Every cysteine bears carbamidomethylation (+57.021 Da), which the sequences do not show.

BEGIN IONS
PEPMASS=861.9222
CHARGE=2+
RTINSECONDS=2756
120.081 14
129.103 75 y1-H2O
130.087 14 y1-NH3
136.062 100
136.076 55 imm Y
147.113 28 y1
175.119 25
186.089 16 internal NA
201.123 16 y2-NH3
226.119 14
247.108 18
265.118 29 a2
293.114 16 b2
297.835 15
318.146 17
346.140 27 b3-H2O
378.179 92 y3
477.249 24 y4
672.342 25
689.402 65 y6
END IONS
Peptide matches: {"EYAAGENAEVIVVCAK": 0.90}
PTMs: only the fixed ones
Calculated mass: 1721.8294 Da
Share of listed intensity explained: 67%
Backbone bonds with an ion: 5 of 15
Residues the ladder does not order: E1-Y2, A3-V10, I11-V12, C14-A15

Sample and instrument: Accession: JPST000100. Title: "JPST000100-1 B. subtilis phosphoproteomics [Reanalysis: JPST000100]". Taxon: Bacillus subtilis. Enzyme used for proteolysis: trypsin. The instrument in this experiment was TripleTOF 5600.